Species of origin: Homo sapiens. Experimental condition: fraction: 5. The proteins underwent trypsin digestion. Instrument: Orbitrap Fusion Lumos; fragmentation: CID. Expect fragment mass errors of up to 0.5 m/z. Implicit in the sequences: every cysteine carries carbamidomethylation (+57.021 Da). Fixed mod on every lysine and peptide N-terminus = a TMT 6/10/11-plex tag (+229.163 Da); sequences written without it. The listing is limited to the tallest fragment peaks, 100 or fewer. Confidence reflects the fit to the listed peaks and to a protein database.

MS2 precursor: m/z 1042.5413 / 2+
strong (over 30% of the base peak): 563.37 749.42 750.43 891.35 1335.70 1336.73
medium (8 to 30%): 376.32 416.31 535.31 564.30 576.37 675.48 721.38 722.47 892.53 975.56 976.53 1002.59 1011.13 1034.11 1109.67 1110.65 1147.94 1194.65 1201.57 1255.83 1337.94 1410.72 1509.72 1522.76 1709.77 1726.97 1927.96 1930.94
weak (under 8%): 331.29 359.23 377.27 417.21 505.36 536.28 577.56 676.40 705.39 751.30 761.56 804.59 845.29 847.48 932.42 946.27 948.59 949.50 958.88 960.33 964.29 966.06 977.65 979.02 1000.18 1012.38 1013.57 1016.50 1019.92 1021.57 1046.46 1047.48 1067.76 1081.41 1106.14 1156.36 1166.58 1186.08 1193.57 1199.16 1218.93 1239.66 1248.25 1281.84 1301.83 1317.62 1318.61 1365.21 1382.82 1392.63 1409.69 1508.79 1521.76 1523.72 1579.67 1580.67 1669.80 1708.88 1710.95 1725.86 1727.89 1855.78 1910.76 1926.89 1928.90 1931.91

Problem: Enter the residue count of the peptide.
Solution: 14 amino acid residues.

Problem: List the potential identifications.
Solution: EGFWPEAFSEVAEK, probability 99%

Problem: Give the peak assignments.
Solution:
331.29: a1
359.23: b1
376.32: y1
377.27: y1 M+1
416.31: b2
417.21: b2 M+1
505.36: y2
535.31: a3
563.37: b3
564.30: b3 M+1
576.37: y3
675.48: y4
676.40: y4 M+1
721.38: a4
749.42: b4
761.56: y11++
804.59: y5
891.35: y6
892.53: y6 M+1
975.56: b6
1021.57: y7-NH3
1046.46: b7
1109.67: y8
1193.57: b8
1335.70: y10
1409.69: b10
1508.79: b11
1521.76: y11
1579.67: b12
1725.86: y13

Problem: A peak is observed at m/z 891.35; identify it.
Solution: The peak at m/z 891.35 is y6: the last 6 residues (SEVAEK), charge 1+.